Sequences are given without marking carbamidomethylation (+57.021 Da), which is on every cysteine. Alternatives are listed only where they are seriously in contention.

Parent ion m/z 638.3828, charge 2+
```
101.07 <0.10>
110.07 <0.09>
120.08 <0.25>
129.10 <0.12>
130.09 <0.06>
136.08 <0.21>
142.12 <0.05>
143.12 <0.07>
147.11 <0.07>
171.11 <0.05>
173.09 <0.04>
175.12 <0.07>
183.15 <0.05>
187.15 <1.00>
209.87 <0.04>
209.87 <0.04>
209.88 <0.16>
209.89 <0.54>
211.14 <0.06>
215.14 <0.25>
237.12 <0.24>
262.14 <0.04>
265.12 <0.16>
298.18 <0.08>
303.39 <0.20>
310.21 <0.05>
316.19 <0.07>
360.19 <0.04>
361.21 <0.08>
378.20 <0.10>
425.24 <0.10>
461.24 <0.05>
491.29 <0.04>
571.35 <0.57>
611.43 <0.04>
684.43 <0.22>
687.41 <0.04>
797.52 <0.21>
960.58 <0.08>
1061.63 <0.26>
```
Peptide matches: {"TITYLLPIVDK": "very strong, 99%"}
Modifications: none | Theoretical neutral mass: 1274.7486 Da | Error: +1.9 ppm | Explained intensity: 71% | Protein: DEAD box protein 21E2 (Dbp21E2, Q9VPT3) | Measured neutral mass: 1274.751 Da
Annotation: 129.10 = y1-H2O | 130.09 = y1-NH3 | 136.08 = Y immonium | 147.11 = y1 | 183.15 = int(LP-CO) | 187.15 = a2 | 211.14 = int(LP) | 215.14 = b2 | 237.12 = int(TY-CO) | 262.14 = y2 | 265.12 = int(TY) | 298.18 = b3-H2O | 310.21 = int(PIV) | 316.19 = b3 | 360.19 = int(ITY-H2O) | 361.21 = y3 | 378.20 = int(ITY) | 425.24 = int(PIVD) | 461.24 = b4-H2O | 491.29 = int(ITYL) | 571.35 = y5 | 684.43 = y6 | 687.41 = b6-H2O | 797.52 = y7 | 960.58 = y8 | 1061.63 = y9

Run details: The analysed material came from Drosophila melanogaster. The digest was prepared with trypsin. The data were collected using HCD fragmentation.